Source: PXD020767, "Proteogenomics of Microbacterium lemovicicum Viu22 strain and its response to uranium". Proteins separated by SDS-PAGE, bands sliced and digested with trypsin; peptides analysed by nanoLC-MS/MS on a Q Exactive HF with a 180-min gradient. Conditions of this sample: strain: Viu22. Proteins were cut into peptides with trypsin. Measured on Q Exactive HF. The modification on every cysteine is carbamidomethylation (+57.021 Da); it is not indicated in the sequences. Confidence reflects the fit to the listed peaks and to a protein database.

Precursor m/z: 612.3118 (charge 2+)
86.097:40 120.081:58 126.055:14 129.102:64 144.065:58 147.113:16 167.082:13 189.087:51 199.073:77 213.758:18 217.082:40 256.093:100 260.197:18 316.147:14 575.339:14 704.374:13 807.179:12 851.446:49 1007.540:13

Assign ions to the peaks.
y1 +K at 147.113, y2 +I at 260.197, y5 +SVE at 575.339, y7 +FE at 851.446, y9 +GV at 1007.540, b2 +DT at 217.082, y1-H2O at 129.102, b2-H2O at 199.073, b3-H2O at 256.093, a2 at 189.087, internal ESV at 316.147, L/I immonium at 86.097, F immonium at 120.081

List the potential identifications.
1) DTGVFESVEIK (prob. 0.99)

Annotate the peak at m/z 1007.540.
The ion at m/z 1007.540 is y9, corresponding to the last 9 residues (GVFESVEIK), charge 1+.

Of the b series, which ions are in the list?
b2.

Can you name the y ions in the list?
y1, y2, y5, y7 and y9.

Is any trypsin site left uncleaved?
None present.